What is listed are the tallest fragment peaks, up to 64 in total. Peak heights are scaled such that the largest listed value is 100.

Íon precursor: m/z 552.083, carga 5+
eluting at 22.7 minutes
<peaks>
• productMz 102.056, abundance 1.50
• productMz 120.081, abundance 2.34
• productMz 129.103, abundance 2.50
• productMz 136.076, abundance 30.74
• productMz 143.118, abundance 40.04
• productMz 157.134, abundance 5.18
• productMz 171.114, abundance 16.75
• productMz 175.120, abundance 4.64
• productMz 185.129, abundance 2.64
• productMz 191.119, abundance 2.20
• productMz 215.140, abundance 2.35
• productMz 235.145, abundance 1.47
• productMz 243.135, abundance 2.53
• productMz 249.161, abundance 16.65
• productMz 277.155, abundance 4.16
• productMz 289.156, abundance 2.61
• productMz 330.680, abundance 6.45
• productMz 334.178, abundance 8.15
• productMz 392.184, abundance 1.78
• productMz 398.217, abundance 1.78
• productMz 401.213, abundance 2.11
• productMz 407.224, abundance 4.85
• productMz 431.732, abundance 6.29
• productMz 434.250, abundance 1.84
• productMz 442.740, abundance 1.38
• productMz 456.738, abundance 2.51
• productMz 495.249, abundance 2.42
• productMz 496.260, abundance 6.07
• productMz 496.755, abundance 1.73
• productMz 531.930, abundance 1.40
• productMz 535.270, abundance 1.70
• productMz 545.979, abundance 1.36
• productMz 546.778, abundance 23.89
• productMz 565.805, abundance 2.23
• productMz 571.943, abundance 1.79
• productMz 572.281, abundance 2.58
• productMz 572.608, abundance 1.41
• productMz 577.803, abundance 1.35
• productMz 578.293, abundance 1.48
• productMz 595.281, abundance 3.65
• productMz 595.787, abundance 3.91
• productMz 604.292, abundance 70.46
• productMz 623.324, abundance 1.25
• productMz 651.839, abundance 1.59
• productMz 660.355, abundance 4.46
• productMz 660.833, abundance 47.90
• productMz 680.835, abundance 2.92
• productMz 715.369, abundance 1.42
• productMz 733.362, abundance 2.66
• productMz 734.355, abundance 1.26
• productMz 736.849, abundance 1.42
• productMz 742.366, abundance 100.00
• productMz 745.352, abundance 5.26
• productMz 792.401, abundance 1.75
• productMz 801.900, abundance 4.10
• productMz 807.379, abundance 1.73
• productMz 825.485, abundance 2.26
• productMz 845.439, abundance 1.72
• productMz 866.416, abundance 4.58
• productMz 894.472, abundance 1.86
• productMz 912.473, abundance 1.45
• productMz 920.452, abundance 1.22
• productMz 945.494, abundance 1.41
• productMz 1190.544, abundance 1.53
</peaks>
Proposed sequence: AFHKGNSVAIEIEDDGKGIDPEKMR
Confidence in the match: 0.99
Modified residues: none
Explained intensity: 31%
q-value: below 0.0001
Species: Nitratidesulfovibrio vulgaris
Order not shown by the fragments: A1-S7, V8-A9, G16-K17, G18-D20, P21-E22, K23-M24
What each peak is: 102.056: imm E, 120.081: imm F, 175.120: y1, 191.119: a2, 330.680: y5(2+), 434.250: y3, 456.738: b9(2+), 565.805: y10(2+), 577.803: b11(2+), 623.324: y11(2+), 660.355: y5, 680.835: y12(2+), 736.849: y13-NH3(2+), 742.366: b7, 745.352: y13(2+), 801.900: y14(2+), 866.416: y15(2+), 894.472: b9-H2O, 912.473: b9, 945.494: y8

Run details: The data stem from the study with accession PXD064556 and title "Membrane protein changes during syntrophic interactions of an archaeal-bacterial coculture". The study covers Nitratidesulfovibrio vulgaris str. Hildenborough and Methanococcus maripaludis S2. Conditions of this sample: material: whole cells; medium: CCMA medium, anaerobic, 37 °C; time: stationary phase. Protease for the digest: trypsin. Spectra from Orbitrap Exploris 480, fragmentation method HCD.